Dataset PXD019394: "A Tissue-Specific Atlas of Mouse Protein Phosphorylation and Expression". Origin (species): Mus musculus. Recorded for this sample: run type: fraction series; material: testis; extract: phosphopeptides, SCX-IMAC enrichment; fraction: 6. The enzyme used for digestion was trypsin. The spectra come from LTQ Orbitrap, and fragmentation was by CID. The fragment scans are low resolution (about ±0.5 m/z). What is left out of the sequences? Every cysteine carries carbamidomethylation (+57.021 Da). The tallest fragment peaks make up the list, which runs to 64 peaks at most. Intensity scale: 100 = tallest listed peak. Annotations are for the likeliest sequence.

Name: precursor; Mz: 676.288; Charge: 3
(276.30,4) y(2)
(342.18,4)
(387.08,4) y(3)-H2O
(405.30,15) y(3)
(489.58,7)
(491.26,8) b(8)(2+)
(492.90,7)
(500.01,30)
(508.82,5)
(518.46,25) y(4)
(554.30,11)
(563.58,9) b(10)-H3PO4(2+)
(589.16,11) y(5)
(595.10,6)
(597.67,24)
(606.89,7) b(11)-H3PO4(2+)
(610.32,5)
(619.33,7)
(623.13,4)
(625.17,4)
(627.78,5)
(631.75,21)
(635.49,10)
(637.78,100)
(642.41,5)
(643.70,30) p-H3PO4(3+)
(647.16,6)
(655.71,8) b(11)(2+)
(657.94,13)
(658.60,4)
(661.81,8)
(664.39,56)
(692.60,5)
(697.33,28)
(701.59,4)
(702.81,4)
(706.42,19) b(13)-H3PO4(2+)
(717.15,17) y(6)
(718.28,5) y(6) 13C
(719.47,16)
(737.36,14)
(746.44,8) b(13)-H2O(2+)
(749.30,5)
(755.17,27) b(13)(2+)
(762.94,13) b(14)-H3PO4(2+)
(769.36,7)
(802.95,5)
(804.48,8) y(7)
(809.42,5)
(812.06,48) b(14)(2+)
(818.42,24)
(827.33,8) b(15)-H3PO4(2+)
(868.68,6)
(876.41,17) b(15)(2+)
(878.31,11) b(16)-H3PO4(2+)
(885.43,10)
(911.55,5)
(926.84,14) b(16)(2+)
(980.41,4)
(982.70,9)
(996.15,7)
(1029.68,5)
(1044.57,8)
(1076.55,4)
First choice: SRS(ph)QSS(ph)TSLESQALETR
P(correct): 0.10
Lower-ranked matches: SRS(ph)QSST(ph)SLESQALETR (confidence 0.10); SRSQS(ph)S(ph)TSLESQALETR (confidence 0.10); SRS(ph)QSSTS(ph)LESQALETR (confidence 0.10)
The peaks do not settle the modification site.
Observed mass: 2025.842 Da